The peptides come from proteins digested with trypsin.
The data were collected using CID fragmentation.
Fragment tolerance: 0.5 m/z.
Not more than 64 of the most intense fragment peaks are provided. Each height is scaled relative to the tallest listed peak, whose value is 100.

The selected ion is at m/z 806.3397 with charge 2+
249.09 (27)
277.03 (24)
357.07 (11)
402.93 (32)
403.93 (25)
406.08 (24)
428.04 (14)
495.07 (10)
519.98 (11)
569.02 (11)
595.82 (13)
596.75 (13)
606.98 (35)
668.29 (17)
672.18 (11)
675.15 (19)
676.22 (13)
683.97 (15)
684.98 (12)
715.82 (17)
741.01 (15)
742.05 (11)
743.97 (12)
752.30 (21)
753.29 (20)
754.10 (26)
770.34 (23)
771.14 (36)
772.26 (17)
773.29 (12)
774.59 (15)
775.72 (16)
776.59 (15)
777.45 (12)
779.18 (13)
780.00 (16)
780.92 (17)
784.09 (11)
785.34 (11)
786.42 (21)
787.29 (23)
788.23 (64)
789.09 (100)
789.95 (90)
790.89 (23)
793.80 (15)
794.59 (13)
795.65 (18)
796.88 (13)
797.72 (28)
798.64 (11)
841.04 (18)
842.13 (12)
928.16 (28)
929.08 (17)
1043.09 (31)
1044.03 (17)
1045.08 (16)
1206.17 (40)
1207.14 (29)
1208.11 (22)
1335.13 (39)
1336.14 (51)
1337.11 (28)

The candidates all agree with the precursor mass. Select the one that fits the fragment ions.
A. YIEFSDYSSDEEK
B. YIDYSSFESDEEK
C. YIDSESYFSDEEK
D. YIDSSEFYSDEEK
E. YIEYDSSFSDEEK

Candidate E. Matched b and y fragment ions: 9 for A, 7 for B, 8 for C, 9 for D and 15 for E.

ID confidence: 98%
Explained peaks: 249.09 is a2, 277.03 is b2, 406.08 is b3, 519.98 is y4, 569.02 is b4, 606.98 is y5, 668.29 is y11++, 683.97 is b5, 754.10 is y6, 771.14 is b6, 772.26 is b6 isotope, 841.04 is y7, 842.13 is y7 isotope, 928.16 is y8, 929.08 is y8 isotope, 1043.09 is y9, 1044.03 is y9 isotope, 1206.17 is y10, 1335.13 is y11, 1336.14 is b11, 1337.11 is b11 isotope